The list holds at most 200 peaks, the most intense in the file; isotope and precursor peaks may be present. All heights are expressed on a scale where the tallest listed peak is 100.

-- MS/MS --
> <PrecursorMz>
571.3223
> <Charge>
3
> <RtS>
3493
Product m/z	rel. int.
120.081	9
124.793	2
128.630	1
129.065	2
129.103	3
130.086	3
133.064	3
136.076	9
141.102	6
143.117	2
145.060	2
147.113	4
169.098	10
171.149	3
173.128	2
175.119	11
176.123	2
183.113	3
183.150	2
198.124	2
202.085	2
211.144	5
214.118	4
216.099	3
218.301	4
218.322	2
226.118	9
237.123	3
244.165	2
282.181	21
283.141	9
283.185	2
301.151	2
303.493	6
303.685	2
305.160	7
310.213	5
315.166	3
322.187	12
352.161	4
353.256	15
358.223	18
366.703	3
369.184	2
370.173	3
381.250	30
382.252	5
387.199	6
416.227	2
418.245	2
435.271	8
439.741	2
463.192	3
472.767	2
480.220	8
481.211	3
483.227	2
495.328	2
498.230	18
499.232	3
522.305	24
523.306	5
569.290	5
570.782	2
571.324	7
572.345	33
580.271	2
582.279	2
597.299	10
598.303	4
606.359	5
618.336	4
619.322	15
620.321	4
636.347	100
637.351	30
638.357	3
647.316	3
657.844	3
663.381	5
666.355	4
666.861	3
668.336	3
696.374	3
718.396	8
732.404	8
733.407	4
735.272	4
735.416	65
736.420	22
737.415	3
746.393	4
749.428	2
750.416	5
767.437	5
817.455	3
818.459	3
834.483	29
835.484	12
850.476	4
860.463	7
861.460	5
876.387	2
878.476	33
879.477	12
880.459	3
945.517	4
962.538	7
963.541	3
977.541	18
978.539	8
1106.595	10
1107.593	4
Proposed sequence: APLVPQGSQVVNSLFR
Confidence in the match: very high, 99%
Alternatives: n/a
Modifications: none; Calculated mass: 1710.9417 Da; Error: +2.0 ppm; Intensity explained: 79%; Bond coverage: 13 of 15; Protein: Inositol-3-phosphate synthase (Inos, O97477); Location: 472-487; Species: Drosophila melanogaster; Precursor neutral mass: 1710.945 Da; Stretches of unproven order: A1-P2, P5-Q6
Fragment ions:
120.081,imm. F
141.102,a2
145.060,internal GS
169.098,b2
175.119,y1
176.123,y1 isotope
183.150,internal PL-CO
198.124,internal PQ-CO
211.144,internal PL
214.118,internal VN
216.099,internal SQ
226.118,internal PQ
282.181,b3
283.141,internal PQG
283.185,b3 isotope
301.151,internal VNS
305.160,y2-NH3
310.213,internal PLV
315.166,internal SQV
322.187,y2
353.256,a4
370.173,internal PQGS
381.250,b4
382.252,b4 isotope
418.245,y3-NH3
435.271,y3
472.767,y8-H2O++
498.230,internal PQGSQ
499.232,internal PQGSQ isotope
522.305,y4
523.306,y4 isotope
571.324,parent+++
597.299,internal PQGSQV
598.303,internal PQGSQV isotope
606.359,b6
618.336,y5-H2O
619.322,y5-NH3
620.321,y5-NH3 isotope
636.347,y5
637.351,y5 isotope
638.357,y5 2nd isotope
657.844,y12-NH3++
663.381,b7
666.355,y12++
666.861,y12++ isotope
718.396,y6-NH3
732.404,b8-H2O
733.407,b8-H2O isotope
735.416,y6
736.420,y6 isotope
750.416,b8
817.455,y7-NH3
818.459,y7-NH3 isotope
834.483,y7
835.484,y7 isotope
850.476,a9
860.463,b9-H2O
861.460,b9-H2O isotope
878.476,b9
879.477,b9 isotope
945.517,y8-NH3
962.538,y8
963.541,y8 isotope
977.541,b10
978.539,b10 isotope
1106.595,y10
1107.593,y10 isotope

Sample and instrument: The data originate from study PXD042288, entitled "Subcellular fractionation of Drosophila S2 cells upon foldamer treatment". Sample species: Drosophila melanogaster. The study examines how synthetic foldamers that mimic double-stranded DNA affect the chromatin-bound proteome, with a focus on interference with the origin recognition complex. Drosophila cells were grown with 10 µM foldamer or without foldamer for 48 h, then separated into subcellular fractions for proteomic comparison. Conditions of this sample: material: cultured cells; medium: Schneider's Drosophila medium; time: 48 h. The digesting enzyme was trypsin. Instrument = Q Exactive HF; fragmentation = HCD.